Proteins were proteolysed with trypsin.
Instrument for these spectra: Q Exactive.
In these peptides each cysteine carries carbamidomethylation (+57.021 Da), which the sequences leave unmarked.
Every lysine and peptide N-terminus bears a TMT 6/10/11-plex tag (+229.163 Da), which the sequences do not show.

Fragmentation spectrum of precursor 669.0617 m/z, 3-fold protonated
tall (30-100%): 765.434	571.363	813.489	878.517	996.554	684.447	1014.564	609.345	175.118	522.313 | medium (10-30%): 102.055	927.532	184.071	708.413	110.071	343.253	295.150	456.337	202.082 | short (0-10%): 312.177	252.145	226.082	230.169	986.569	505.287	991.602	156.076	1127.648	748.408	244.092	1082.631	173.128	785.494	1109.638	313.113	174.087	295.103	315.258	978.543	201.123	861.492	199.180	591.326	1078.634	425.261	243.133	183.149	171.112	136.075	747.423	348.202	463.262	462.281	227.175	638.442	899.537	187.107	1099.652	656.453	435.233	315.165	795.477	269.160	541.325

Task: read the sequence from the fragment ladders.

The precursor has m/z 669.0617 and charge 3+, which gives a neutral mass of 2004.163 Da.

Take water plus a proton (19.018) as the start and read the y series from the C-terminus:
y1 175.118: +156.100 = R
y2 312.177: +137.059 = H
y3 425.261: +113.084 = L/I
y4 522.313: +97.052 = P
y5 609.345: +87.032 = S
y6 708.413: +99.068 = V
y7 765.434: +57.021 = G
y8 878.517: +113.083 = L/I
y9 991.602: +113.085 = L/I
y10 1078.634: +87.032 = S
Final y -> MH+: 926.54 = a stretch of undetermined residues

b ions: N-terminus first, starting mass one proton (1.007):
b1 343.253: +342.246 = L/I with the terminal +229.16
b2 456.337: +113.084 = L/I
b3 571.363: +115.026 = D
b4 684.447: +113.084 = L/I
b5 813.489: +129.042 = E
b6 927.532: +114.043 = N
b7 1014.564: +87.032 = S
b8 1127.648: +113.084 = L/I

The matching sequence is ILDLENSLLGVSPIHR, which has a calculated mass of 2004.157 Da. The mass differences alone cannot distinguish L from I.

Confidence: 99%
Marked peaks: 102.055 [immonium E]; 110.071 [immonium H]; 171.112 [LG internal]; 173.128 [SL-CO internal]; 174.087 [NS-CO internal]; 175.118 [y1]; 184.071 [NS-H2O internal]; 187.107 [VS internal]; 199.180 [LL-CO internal]; 201.123 [SL internal]; 202.082 [NS internal]; 226.082 [EN-H2O internal]; 227.175 [LL internal]; 230.169 [intact tag]; 243.133 [LE internal]; 244.092 [EN internal]; 295.150 [y2-NH3]; 312.177 [y2]; 315.165 [NSL internal]; 315.258 [a1]; 343.253 [b1]; 348.202 [PIH internal]; 425.261 [y3]; 435.233 [SPIH internal]; 456.337 [b2]; 505.287 [y4-NH3]; 522.313 [y4]; 571.363 [b3]; 609.345 [y5]; 656.453 [a4]; 684.447 [b4]; 708.413 [y6]; 747.423 [y7-H2O]; 748.408 [y7-NH3]; 765.434 [y7]; 785.494 [a5]; 795.477 [b5-H2O]; 813.489 [b5]; 861.492 [y8-NH3]; 878.517 [y8]; 899.537 [a6]; 927.532 [b6]; 986.569 [a7]; 991.602 [y9]; 996.554 [b7-H2O]; 1014.564 [b7]; 1078.634 [y10]; 1099.652 [a8]; 1109.638 [b8-H2O]; 1127.648 [b8]